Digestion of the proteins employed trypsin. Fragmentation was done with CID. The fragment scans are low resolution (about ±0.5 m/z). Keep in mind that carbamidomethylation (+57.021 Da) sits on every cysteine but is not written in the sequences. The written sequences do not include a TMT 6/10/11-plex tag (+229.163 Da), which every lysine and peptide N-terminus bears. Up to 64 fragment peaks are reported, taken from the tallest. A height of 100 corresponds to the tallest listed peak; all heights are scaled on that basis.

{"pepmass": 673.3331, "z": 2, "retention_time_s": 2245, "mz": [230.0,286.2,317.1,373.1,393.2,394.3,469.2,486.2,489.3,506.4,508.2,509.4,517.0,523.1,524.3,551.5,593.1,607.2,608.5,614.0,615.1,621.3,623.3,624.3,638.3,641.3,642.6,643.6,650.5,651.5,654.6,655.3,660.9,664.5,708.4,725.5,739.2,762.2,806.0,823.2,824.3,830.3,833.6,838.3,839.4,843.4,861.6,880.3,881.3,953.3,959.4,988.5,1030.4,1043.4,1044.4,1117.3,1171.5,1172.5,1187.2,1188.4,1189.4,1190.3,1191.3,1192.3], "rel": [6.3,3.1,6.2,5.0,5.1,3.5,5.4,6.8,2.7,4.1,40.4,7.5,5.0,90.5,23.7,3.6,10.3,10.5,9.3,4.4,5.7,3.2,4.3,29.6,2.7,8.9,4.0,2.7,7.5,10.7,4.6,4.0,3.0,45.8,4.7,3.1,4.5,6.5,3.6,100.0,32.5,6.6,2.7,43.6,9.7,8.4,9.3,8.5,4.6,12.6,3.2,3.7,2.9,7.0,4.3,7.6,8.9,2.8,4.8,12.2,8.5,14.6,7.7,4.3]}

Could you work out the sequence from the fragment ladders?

The precursor at m/z 673.3331 with charge 2+ has a neutral mass of 1344.652 Da.

Reading the y ions from the C-terminus, with water plus a proton (19.018) as the start:
y ion 523.1: +504.1 = a mass that would fit F + K(+229.16), or K(+229.16) + M(+15.99)
y ion 739.2: +216.1 = a mass that would fit D + T, or E + S
y ion 838.3: +99.1 = V
y ion 953.3: +115.0 = D
Between the last y ion and the whole peptide (MH+): 392.4 = Y with the terminal +229.16

Reading from the N-terminal end, the b series starts at a proton (1.007):
b1 393.2: +392.2 = Y with the terminal +229.16
b2 508.2: +115.0 = D
b3 607.2: +99.0 = V
b4 708.4: +101.2 = T
b5 823.2: +114.8 = D
b6 880.3: +57.1 = G
b7 1043.4: +163.1 = Y
b8 1171.5: +128.1 = Q
The whole peptide (MH+ - H2O) lies 156.1 above the last b ion, matching R

The matching sequence is YDVTDGYQR, which has a calculated mass of 1344.651 Da.

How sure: firm
Assignments:
  523.1 y(4)
  739.2 y(6)
  838.3 y(7)
  953.3 y(8)
  393.2 b(1)
  508.2 b(2)
  607.2 b(3)
  708.4 b(4)
  823.2 b(5)
  880.3 b(6)
  1043.4 b(7)
  1171.5 b(8)
  664.5 p-H2O 2+
  524.3 y(4) isotope
  824.3 b(5) isotope
  839.4 y(7) isotope
  881.3 b(6) isotope
  1044.4 b(7) isotope
  1172.5 b(8) isotope